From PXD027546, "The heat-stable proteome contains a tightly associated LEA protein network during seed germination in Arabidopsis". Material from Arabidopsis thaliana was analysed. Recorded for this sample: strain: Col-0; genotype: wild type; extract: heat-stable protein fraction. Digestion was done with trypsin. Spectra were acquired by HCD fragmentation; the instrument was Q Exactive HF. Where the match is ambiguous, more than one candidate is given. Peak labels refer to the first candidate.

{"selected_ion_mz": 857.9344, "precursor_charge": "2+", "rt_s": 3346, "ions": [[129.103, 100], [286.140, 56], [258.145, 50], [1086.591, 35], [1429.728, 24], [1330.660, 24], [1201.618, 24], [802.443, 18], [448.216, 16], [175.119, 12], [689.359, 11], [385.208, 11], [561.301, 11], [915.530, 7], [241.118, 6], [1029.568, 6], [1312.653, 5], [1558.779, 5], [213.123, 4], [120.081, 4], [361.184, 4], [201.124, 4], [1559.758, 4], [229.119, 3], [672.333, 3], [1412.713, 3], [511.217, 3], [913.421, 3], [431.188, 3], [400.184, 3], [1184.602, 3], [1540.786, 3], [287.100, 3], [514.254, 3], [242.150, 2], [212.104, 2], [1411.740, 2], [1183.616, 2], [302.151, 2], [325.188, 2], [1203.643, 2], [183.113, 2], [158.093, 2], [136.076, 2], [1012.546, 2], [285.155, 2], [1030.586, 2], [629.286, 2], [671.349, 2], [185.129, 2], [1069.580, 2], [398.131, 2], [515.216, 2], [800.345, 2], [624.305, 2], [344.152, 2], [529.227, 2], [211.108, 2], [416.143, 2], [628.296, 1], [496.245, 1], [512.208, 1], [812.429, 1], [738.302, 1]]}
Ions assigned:
129.103,a1
158.093,y1-17
175.119,y1
183.113,int IS-18
201.124,int IS
211.108,int EV-18
229.119,int EV
242.150,int LQ
258.145,a2
285.155,int GNI
286.140,b2
287.100,int DGN
361.184,y3
385.208,b3
400.184,int DGNI
416.143,int EDGN
431.188,y4-17
448.216,y4
496.245,b4-18
514.254,b4
561.301,y5
671.349,y6-18
672.333,y6-17
689.359,y6
800.345,b7
802.443,y7
913.421,b8
915.530,y8
1012.546,y9-17
1029.568,y9
1086.591,y10
1183.616,y11-18
1184.602,y11-17
1201.618,y11
1312.653,y12-18
1330.660,y12
1412.713,y13-17
1429.728,y13
1558.779,y14
Peptide matches:
* [Carbamidomethyl]-VEVEDGNILQISGER, probability 80%
* something else, probability 20%